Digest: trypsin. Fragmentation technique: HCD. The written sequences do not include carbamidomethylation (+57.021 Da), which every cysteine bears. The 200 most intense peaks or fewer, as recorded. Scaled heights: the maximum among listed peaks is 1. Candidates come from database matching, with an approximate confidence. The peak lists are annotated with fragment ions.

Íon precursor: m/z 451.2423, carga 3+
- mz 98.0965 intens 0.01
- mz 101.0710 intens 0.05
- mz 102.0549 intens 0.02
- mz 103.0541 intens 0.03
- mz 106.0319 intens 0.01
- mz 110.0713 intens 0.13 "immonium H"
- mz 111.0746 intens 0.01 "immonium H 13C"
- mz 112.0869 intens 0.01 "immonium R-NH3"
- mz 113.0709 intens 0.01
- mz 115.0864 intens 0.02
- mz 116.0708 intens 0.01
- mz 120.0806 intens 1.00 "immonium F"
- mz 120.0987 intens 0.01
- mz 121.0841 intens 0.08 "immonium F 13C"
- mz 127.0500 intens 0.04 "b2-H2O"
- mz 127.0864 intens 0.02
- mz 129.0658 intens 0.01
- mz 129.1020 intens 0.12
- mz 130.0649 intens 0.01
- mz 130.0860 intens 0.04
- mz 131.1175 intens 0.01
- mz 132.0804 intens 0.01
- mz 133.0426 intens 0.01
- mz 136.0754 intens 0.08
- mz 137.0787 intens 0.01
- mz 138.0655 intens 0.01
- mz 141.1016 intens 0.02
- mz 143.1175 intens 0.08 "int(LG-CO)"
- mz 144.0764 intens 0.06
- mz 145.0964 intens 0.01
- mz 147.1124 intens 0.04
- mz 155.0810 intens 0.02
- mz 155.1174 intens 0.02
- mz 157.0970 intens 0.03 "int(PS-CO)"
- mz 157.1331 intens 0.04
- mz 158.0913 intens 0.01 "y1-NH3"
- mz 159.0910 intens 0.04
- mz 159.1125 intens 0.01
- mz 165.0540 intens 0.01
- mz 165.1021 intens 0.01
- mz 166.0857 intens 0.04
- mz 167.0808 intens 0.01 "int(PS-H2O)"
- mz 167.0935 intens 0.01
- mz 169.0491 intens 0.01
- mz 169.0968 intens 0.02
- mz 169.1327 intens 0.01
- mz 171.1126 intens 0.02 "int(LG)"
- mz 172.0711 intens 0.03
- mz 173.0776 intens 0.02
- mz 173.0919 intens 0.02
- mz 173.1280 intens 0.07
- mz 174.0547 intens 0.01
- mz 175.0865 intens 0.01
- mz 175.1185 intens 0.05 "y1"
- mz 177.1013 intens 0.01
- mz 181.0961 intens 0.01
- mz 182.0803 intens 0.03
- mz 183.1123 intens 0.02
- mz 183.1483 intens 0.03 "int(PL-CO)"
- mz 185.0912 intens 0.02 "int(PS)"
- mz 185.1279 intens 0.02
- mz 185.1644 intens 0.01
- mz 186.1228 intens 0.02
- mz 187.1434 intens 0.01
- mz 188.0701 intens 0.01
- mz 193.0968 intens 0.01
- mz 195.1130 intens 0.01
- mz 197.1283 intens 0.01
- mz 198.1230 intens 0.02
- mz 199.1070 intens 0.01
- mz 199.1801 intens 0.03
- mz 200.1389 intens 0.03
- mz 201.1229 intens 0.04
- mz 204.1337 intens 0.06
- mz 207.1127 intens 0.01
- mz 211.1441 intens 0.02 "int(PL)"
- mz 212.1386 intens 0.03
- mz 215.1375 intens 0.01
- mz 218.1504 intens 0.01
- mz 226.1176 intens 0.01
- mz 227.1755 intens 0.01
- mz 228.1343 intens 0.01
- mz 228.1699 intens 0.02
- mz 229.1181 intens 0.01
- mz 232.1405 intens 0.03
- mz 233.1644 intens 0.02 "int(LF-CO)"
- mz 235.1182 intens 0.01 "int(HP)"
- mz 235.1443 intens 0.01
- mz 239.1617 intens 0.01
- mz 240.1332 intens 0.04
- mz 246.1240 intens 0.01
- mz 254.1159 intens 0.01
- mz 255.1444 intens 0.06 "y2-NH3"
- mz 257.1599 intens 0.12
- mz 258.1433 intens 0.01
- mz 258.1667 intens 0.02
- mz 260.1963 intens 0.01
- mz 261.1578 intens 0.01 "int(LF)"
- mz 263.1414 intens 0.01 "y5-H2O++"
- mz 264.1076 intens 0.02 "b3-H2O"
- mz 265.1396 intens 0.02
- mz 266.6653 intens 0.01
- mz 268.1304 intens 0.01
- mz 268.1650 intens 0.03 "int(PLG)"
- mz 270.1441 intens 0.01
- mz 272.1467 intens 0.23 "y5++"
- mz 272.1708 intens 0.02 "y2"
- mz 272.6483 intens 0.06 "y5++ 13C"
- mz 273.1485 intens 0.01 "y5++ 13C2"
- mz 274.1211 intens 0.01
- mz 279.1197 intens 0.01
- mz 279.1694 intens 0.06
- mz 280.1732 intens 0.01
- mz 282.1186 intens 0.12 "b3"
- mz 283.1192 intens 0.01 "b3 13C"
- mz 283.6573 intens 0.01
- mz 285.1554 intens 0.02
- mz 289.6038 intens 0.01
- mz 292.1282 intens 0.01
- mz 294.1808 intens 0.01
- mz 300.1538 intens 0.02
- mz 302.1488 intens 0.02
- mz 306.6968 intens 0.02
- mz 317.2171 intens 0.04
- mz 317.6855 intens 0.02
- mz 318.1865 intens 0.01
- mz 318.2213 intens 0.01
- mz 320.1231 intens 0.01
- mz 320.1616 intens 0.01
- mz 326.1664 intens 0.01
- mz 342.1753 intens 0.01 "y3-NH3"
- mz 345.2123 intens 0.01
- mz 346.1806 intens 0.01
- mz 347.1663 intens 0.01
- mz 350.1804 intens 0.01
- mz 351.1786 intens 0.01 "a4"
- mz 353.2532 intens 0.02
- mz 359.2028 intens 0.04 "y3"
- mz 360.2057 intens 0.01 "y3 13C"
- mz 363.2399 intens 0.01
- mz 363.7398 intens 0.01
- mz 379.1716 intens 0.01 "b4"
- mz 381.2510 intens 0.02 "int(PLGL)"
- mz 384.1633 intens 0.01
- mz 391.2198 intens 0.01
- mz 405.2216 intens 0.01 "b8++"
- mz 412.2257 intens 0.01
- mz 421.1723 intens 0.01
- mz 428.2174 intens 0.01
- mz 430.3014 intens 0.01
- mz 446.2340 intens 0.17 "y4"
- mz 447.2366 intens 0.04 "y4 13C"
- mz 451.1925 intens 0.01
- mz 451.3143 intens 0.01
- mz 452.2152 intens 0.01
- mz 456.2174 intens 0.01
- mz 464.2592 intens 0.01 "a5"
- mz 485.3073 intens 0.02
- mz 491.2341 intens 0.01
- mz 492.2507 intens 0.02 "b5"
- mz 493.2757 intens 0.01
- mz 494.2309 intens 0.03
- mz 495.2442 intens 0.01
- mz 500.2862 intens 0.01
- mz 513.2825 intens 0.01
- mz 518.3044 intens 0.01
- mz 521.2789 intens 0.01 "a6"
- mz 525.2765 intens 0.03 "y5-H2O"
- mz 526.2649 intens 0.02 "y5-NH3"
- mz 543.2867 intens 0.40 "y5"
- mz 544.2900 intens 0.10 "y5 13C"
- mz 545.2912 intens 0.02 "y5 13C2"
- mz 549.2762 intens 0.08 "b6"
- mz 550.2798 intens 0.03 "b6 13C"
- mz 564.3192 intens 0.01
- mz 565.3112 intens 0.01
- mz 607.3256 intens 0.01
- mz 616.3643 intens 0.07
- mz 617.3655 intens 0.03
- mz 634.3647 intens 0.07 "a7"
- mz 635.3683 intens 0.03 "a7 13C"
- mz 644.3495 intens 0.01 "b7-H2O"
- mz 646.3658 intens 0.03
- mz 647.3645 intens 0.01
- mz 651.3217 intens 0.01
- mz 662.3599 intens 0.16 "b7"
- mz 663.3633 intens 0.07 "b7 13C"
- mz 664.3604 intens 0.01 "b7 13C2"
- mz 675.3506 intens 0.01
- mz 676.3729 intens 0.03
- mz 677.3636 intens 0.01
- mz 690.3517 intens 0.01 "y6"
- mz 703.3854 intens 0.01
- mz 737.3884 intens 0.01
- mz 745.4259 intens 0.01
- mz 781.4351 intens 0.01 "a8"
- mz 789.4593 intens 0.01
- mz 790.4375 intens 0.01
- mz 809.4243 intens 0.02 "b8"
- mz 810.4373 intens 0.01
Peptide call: SGHPLGLFPSSPR
Probability: 99%
Mods: none | Theoretical neutral mass: 1350.7044 Da | Precursor mass error: +0.5 ppm | Matched intensity: 57% | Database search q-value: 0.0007 | Observed mass: 1350.705 Da | Cleavage: one end was not made by the enzyme | Residues the ladder does not order: S1-H3